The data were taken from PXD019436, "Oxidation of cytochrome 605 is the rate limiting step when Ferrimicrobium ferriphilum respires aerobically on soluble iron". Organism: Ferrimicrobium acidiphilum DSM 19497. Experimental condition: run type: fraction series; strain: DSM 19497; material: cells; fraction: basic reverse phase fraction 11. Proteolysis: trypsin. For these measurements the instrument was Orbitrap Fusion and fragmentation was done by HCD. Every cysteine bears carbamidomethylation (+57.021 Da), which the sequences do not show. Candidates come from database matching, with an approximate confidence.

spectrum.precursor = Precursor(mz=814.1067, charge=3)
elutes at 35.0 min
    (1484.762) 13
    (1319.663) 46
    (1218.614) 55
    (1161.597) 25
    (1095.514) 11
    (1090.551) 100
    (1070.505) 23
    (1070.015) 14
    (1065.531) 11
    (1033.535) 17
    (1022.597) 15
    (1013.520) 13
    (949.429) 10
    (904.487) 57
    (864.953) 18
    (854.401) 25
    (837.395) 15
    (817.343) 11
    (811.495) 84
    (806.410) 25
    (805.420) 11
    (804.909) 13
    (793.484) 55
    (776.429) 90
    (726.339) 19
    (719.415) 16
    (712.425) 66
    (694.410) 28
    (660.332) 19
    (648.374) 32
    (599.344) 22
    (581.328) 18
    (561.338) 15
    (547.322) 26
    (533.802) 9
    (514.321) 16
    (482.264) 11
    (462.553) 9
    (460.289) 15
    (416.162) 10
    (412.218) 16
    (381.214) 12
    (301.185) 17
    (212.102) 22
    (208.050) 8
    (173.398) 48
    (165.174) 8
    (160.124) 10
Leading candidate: PTVTTVLVPNVTGAGEQGATSALTR
P(correct): 99%
PTMs: none | Molecular formula: C104H178N30O37 | Calculated mass: 2439.2969 Da | Error: +0.6 ppm | Share of listed intensity explained: 71% | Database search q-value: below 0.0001 | Organism: Ferrimicrobium acidiphilum | Neutral mass: 2439.298 Da | Order not fixed by the main ion series: P1-V6, P9-N10, A22-R25
Labelled peaks: 460.289 (y4), 547.322 (y5), 648.374 (y6), 719.415 (y7), 776.429 (y8), 904.487 (y9), 1033.535 (y10), 1090.551 (y11), 1161.597 (y12), 1218.614 (y13), 1319.663 (y14), 660.332 (y14++), 864.953 (y18++), 599.344 (b6), 712.425 (b7), 811.495 (b8), 1022.597 (b10), 806.410 (y17-H2O++), 381.214 (b4-H2O), 482.264 (b5-H2O), 581.328 (b6-H2O), 694.410 (b7-H2O), 793.484 (b8-H2O), 212.102 (internal PN)